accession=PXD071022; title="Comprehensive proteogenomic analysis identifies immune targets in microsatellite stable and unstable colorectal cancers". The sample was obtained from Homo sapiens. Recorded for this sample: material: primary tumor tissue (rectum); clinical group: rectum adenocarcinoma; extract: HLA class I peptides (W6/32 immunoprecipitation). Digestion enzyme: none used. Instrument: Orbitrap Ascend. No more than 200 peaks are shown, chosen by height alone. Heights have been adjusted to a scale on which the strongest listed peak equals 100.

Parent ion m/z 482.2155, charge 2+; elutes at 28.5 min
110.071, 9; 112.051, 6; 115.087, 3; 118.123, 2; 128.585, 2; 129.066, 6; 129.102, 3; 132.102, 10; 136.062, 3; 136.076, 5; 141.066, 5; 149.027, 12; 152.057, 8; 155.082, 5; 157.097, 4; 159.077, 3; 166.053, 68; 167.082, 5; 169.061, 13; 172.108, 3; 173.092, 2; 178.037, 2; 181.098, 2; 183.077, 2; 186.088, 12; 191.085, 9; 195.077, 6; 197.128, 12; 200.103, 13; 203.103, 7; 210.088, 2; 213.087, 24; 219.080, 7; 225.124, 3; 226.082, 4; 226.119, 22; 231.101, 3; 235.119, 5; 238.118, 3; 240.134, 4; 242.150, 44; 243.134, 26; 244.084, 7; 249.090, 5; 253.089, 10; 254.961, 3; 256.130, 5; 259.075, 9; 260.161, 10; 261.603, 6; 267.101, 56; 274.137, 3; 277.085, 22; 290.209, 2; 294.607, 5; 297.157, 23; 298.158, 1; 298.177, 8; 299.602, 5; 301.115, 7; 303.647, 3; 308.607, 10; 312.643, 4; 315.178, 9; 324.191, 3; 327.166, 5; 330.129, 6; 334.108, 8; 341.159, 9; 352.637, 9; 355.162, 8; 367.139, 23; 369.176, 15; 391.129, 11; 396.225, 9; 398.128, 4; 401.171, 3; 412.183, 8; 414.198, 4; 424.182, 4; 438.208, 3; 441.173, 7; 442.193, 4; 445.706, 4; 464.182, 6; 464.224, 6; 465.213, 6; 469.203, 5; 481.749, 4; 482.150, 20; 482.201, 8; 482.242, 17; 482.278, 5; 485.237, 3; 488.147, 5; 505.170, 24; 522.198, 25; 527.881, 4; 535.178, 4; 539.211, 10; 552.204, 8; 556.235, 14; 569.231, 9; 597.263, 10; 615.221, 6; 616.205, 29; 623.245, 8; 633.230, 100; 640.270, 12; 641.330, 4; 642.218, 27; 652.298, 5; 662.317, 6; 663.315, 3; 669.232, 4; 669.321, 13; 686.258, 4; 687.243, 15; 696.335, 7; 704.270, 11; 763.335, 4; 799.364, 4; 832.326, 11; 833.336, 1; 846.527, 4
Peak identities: 132.102 -> y1+, 155.082 -> b2-CH4SO+, 191.085 -> a2+, 219.080 -> b2+, 242.150 -> y2-H2O+, 243.134 -> y2-NH3+, 260.161 -> y2+, 334.108 -> b3+, 391.129 -> b4+, 441.173 -> b5-CH4SO+, 488.147 -> b5-NH3+, 505.170 -> b5+, 569.231 -> b6-CH4SO+, 615.221 -> b6-H2O+, 616.205 -> b6-NH3+, 633.230 -> b6+, 640.270 -> b7-CH4SO+, 686.258 -> b7-H2O+, 687.243 -> b7-NH3+, 704.270 -> b7+, 799.364 -> y8-NH3+, 832.326 -> b8+, 833.336 -> b8+ iso1
Interpretation: M[Oxidation]ADGNQAQL
Probability: 0.99
Modified residues: oxidation on M1; Calculated monoisotopic mass: 962.4127 Da; Explained intensity: 30%; Backbone bonds with an ion: 7 of 8; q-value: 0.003; Source protein: Polypyrimidine tract-binding protein 1 (PTBP1, P26599); Organism: Homo sapiens; Measured neutral mass: 962.416 Da; Residues whose order the peaks leave open: M1-A2